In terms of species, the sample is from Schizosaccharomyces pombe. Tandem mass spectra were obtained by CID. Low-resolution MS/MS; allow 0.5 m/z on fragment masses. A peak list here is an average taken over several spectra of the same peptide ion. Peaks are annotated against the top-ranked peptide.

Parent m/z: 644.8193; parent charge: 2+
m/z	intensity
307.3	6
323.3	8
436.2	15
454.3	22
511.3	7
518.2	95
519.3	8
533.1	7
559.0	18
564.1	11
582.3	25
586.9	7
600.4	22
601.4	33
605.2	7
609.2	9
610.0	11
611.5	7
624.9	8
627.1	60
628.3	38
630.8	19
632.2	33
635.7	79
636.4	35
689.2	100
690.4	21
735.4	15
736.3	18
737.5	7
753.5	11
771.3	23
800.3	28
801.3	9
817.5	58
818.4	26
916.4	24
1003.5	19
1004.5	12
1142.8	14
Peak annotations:
  307.3 y2
  454.3 b5-18
  518.2 y4
  519.3 y4 13C
  559.0 y10^2
  582.3 b6-18
  600.4 b6
  609.2 y11^2
  632.2 y5
  635.7 precursor-18^2
  689.2 y6
  753.5 b8-18
  771.3 b8
  800.3 y7-17
  801.3 y7-17 13C
  817.5 y7
  818.4 y7 13C
  916.4 y8
  1003.5 y9
  1004.5 y9 13C
Proposed peptide: ATISVQGNPNC[+57.0215]K (prob. 99%)
Theoretical neutral mass: 1287.6241 Da | Share of listed intensity explained: 65% | Protein's organism: Schizosaccharomyces pombe | Order not fixed by the main ion series: P9-N10, C11-K12